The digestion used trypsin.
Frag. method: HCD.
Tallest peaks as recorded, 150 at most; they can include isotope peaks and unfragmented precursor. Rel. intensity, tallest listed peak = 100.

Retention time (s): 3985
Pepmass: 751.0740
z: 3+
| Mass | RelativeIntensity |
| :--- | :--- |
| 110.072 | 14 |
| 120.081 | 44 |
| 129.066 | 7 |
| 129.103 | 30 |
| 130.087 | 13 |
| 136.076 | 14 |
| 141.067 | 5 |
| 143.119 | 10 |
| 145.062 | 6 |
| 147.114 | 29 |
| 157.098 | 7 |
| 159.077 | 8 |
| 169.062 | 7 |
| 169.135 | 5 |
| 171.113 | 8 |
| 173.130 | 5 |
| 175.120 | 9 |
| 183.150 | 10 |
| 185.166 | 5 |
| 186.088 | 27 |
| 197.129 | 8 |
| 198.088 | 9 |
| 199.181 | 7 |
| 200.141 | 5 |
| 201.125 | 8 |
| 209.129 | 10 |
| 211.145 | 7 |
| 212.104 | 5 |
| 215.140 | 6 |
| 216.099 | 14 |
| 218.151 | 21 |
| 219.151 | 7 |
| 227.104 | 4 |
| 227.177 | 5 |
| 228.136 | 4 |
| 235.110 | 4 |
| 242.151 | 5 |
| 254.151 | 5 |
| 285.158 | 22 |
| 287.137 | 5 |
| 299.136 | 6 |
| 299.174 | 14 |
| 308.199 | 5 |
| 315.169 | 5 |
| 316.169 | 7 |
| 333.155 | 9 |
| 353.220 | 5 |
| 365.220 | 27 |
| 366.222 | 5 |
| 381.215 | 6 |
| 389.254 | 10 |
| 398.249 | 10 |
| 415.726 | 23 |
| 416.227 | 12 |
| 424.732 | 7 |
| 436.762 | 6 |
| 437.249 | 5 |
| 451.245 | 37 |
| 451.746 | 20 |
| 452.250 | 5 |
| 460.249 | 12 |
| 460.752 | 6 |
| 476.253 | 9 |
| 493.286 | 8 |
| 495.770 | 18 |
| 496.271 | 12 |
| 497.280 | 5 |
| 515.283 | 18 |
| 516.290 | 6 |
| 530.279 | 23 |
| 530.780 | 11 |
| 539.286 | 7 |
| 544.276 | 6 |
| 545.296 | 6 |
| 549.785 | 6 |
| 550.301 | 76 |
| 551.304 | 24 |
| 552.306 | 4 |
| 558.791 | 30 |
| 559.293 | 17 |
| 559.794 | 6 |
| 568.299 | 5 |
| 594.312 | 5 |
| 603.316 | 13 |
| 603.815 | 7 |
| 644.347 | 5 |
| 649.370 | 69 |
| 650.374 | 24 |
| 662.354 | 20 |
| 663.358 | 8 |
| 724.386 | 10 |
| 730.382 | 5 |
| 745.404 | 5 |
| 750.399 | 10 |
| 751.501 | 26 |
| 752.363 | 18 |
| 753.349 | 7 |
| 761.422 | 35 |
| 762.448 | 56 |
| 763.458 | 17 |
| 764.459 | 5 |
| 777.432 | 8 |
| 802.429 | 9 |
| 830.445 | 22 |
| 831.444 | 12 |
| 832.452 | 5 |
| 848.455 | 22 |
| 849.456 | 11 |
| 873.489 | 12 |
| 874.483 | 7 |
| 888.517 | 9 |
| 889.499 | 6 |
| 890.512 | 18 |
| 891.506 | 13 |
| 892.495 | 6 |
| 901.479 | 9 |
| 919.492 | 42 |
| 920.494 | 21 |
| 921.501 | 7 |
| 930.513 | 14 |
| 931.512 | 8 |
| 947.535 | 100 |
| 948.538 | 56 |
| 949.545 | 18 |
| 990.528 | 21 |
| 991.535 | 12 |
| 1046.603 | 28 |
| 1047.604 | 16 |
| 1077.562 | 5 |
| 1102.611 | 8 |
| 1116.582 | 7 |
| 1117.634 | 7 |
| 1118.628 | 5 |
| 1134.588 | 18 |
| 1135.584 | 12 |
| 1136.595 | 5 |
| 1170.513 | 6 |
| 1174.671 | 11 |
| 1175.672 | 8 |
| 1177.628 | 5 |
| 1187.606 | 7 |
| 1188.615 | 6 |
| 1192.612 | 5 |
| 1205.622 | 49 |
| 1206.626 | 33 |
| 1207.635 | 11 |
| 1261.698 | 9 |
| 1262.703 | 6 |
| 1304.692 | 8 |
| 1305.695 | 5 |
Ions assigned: immonium F (120.081), internal-GA (129.066), y1-H2O (129.103), y1-NH3 (130.087), internal-SA-H2O (141.067), internal-AV-CO (143.119), internal-SG (145.062), y1 (147.114), internal-VG (157.098), internal-SA (159.077), internal-AV (171.113), internal-GQ (186.088), internal-ASG-H2O (198.088), y2-H2O (200.141), y2-NH3 (201.125), internal-ASG (216.099), y2 (218.151), internal-GAV (228.136), internal-QL (242.151), internal-VGQ (285.158), internal-AASG (287.137), internal-GQL (299.174), b3 (315.169), internal-GQF (333.155), y3 (365.220), y3 13C (366.222), b7++ (381.215), b8-H2O++ (415.726), b8-H2O++ 13C (416.227), b8++ (424.732), y8-NH3++ (437.249), b9-H2O++ (451.245), b9-H2O++ 13C (451.746), b9-H2O++ 13C2 (452.250), b9++ (460.249), b9++ 13C (460.752), y4-NH3 (476.253), b10++ (495.770), b10++ 13C (496.271), b5 (515.283), b5 13C (516.290), b11-H2O++ (530.279), b11-H2O++ 13C (530.780), b11++ (539.286), y5 (550.301), y5 13C (551.304), y5 13C2 (552.306), b12-H2O++ (558.791), b12-H2O++ 13C (559.293), b12-H2O++ 13C2 (559.794), b13-H2O++ (594.312), b13++ (603.316), b13++ 13C (603.815), b6-H2O (644.347), y6 (649.370), y6 13C (650.374), b6 (662.354), b6 13C (663.358), p-NH3+++ (745.404), b7 (761.422), y7 (762.448), y7 13C (763.458), y7 13C2 (764.459), b8-H2O (830.445), b8-H2O 13C (831.444), b8-H2O 13C2 (832.452), b8 (848.455), b8 13C (849.456), y8-NH3 (873.489), y8 (890.512), b9-H2O (901.479), b9 (919.492), b9 13C (920.494), b9 13C2 (921.501), y9-NH3 (930.513), y9-NH3 13C (931.512), y9 (947.535), y9 13C (948.538), y9 13C2 (949.545), b10 (990.528), b10 13C (991.535), y10 (1046.603), y10 13C (1047.604), b11 (1077.562), b12-H2O (1116.582), y11 (1117.634), y11 13C (1118.628), b12 (1134.588), b12 13C (1135.584), b12 13C2 (1136.595), y12 (1174.671), y12 13C (1175.672), a13 (1177.628), b13-H2O (1187.606), b13-H2O 13C (1188.615), b13 (1205.622), b13 13C (1206.626), b13 13C2 (1207.635), y13 (1261.698), y13 13C (1262.703), b14 (1304.692), b14 13C (1305.695)
What it could be:
1. KGETVFVSAASGAVGQLVGQFAK [99%]
PTMs: none; Chemical formula: C101H163N27O31; Calculated monoisotopic mass: 2250.2008 Da; Precursor mass error: -0.3 ppm; Share of listed intensity explained: 82%; Cleavages seen: 18 of 22; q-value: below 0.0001; Measured neutral mass: 2250.200 Da